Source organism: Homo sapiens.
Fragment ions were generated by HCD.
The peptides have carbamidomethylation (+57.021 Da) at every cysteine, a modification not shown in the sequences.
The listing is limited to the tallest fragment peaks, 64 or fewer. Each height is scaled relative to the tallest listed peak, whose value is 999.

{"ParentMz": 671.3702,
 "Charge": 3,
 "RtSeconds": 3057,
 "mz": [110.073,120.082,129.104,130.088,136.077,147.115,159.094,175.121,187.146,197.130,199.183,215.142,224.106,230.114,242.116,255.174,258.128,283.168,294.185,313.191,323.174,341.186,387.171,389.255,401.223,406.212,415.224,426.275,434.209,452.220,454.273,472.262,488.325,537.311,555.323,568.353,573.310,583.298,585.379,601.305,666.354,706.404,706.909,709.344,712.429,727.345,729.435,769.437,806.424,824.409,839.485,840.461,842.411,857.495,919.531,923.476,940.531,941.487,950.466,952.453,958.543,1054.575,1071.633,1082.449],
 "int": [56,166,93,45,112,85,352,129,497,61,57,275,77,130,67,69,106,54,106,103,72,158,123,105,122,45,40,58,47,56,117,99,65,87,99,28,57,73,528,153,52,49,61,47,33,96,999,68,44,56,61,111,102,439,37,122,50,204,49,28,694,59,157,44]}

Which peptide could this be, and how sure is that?
  TLWAEPGSVITQGSPVTLR (very high, 99%)

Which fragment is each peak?
159.094 immonium W; 175.121 y1; 187.146 a2; 197.130 b2-H2O; 215.142 b2; 224.106 internal PGS-H2O; 230.114 internal TQ; 242.116 internal PGS; 258.128 internal WA; 341.186 internal PGSV; 387.171 internal WAE; 389.255 y3; 401.223 b3; 454.273 internal PGSVI; 472.262 b4; 488.325 y4; 555.323 internal PGSVIT; 568.353 y5-NH3; 573.310 a5; 583.298 b5-H2O; 585.379 y5; 601.305 b5; 706.404 y14++; 706.909 y14++ isotope; 729.435 y7; 824.409 b8-H2O; 839.485 y8-H2O; 840.461 y8-NH3; 842.411 b8; 857.495 y8; 923.476 b9-H2O; 940.531 y9-H2O; 941.487 b9; 958.543 y9; 1054.575 b10; 1071.633 y10

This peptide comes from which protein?
Leukocyte immunoglobulin-like receptor subfamily A member 3 (LILRA3, Q8N6C8), residues 30 to 48 (other genes whose proteins hold it: 1).

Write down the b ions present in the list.
b2, b3, b4, b5, b8, b9 and b10.

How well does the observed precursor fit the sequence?
Taking 671.3652 as the calculated m/z, the error equals +7.4 ppm.